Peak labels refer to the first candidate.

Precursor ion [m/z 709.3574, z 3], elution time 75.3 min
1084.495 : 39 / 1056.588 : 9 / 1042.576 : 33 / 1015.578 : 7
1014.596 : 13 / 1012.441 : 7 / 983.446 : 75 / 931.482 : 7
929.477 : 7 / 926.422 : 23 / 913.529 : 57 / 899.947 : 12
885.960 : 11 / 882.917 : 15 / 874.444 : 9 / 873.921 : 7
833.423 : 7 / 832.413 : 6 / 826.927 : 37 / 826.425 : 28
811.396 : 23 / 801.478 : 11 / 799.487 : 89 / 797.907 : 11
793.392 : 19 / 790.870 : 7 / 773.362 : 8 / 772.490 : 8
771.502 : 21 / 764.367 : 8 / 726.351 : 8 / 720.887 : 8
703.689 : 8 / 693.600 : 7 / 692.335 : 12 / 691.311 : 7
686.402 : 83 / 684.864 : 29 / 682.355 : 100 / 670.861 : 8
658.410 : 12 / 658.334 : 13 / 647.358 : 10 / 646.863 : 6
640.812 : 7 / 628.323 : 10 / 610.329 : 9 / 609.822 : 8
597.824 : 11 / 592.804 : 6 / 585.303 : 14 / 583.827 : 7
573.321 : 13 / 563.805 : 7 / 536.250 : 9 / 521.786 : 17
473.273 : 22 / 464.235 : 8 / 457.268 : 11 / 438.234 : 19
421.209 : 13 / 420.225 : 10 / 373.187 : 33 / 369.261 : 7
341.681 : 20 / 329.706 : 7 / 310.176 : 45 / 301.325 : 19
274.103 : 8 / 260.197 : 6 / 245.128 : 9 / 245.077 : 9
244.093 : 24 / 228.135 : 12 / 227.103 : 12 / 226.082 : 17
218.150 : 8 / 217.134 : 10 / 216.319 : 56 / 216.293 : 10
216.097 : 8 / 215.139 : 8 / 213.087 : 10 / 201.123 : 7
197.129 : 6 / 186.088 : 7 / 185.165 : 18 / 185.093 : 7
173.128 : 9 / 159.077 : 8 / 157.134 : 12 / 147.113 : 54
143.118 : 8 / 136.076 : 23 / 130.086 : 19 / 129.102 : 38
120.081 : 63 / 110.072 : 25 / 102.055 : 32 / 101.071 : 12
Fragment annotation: 147.113 [y1], 310.176 [y2], 438.234 [y3], 585.303 [y4], 682.355 [y5], 341.681 [y5(2+)], 811.396 [y6], 926.422 [y7], 983.446 [y8], 1084.495 [y9], 369.261 [b3], 573.321 [b5], 686.402 [b6], 799.487 [b7], 913.529 [b8], 457.268 [b8(2+)], 1042.576 [b9], 521.786 [b9(2+)], 658.334 [b12(2+)], 129.102 [y1-H2O], 130.086 [y1-NH3], 420.225 [y3-H2O], 421.209 [y3-NH3], 793.392 [y6-H2O], 563.805 [b10-NH3(2+)], 899.947 [b16-H2O(2+)], 185.165 [a2], 658.410 [a6], 159.077 [int(TG)], 216.097 [int(NE-CO)], 217.134 [int(PF-CO)], 226.082 [int(NE-H2O)], 227.103 [int(EP)], 228.135 [int(LN)], 244.093 [int(NE)], 245.077 [int(DE)], 245.128 [int(PF)], 274.103 [int(TGD)], 373.187 [int(PFQ)], 536.250 [int(PFQY)], 101.071 [Imm-Q], 102.055 [Imm-E], 120.081 [Imm-F], 136.076 [Imm-Y]
Peptide call: IVRTCLLNETGDEPFQYK, probability 99%
Chemical formula: C94H148N24O30S
Calculated monoisotopic mass: 2125.0514 Da
Backbone bonds with an ion: 14 of 17
Peptide ends: one end was not made by the enzyme
Order taken from the database: I1-R3, T4-C5

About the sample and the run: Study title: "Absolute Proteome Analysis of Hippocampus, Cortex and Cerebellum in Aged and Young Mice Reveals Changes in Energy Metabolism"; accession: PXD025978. Taxonomy: Mus musculus. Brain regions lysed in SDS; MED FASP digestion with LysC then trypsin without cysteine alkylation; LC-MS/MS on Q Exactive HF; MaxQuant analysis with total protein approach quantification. Protein digestion was performed with trypsin. The fragmentation method was HCD, and the measurements were made on Q Exactive HF.